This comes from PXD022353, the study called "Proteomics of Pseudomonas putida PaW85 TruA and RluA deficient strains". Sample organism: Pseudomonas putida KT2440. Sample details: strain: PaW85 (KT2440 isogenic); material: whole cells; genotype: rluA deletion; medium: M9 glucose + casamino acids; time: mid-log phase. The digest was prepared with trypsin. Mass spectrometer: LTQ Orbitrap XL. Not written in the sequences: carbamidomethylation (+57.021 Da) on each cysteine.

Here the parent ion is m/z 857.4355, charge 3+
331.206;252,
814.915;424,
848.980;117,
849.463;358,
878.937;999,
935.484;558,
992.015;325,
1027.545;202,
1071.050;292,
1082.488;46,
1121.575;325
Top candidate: AAGETSALLGAPIAHKDLFCTN[+0.9840]GVR
Conf.: strong
Other possibilities: none in contention
PTMs: deamidation on N22
Formula: C111H180N32O36S
Matched intensity: 88%
Cleavages seen: 9 of 24
Source protein: Glutamyl-tRNA(Gln) amidotransferase subunit A (gatA, Q88PB9)
Precursor neutral mass: 2569.285 Da
Order not fixed by the main ion series: A1-E4, G10-A11, P12-K16, D17-N22, G23-R25
Ions assigned: 331.206 y(3), 814.915 y(14)^2+, 878.937 y(16)^2+, 935.484 y(17)^2+, 992.015 y(18)^2+, 1027.545 y(19)^2+, 1071.050 y(20)^2+, 1082.488 y(9), 1121.575 y(21)^2+